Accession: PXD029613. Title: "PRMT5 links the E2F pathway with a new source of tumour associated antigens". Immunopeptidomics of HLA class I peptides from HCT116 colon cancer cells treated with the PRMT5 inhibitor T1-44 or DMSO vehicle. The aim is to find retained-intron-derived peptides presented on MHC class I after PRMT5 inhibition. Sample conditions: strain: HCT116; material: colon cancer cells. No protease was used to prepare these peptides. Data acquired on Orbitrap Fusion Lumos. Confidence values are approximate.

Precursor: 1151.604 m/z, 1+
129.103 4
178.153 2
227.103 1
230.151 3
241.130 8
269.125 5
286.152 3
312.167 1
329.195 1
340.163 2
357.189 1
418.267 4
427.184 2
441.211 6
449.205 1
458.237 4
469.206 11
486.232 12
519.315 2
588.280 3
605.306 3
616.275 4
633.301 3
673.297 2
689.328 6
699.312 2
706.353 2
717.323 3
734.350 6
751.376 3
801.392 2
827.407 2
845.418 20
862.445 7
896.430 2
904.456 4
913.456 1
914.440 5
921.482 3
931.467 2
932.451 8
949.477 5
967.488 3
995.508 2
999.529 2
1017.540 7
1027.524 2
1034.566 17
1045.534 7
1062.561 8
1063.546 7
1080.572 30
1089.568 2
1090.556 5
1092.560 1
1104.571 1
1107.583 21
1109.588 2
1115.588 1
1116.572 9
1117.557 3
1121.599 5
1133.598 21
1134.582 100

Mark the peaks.
y4: 418.267
y5 +T: 519.315
y9: 995.508
b2 +RE: 286.152
b3 +A: 357.189
b4 +E: 486.232
b5 +F: 633.301
b6 +T: 734.350
b7 +K: 862.445
b8 +S: 949.477
b9 +I: 1062.561
b5-NH3: 616.275
b6-NH3: 717.323
b7-NH3: 845.418
b8-H2O: 931.467
b8-NH3: 932.451
b9-NH3: 1045.534
a3: 329.195
a4: 458.237
a5: 605.306
a6: 706.353
a8: 921.482
a9: 1034.566
prec-H2O: 1133.598
prec-NH3: 1134.582
int. TK: 230.151
int. AEFT: 449.205

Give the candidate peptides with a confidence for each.
REAEFTKSIA 0.99

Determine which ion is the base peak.
m/z 1134.582 is assigned as prec-NH3, that is, the whole peptide after loss of ammonia.

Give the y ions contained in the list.
y4, y5 and y9.

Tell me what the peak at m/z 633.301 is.
It is b5 at m/z 633.301: the first 5 residues (REAEF), charge 1+.

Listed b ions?
b2, b3, b4, b5, b6, b7, b8 and b9.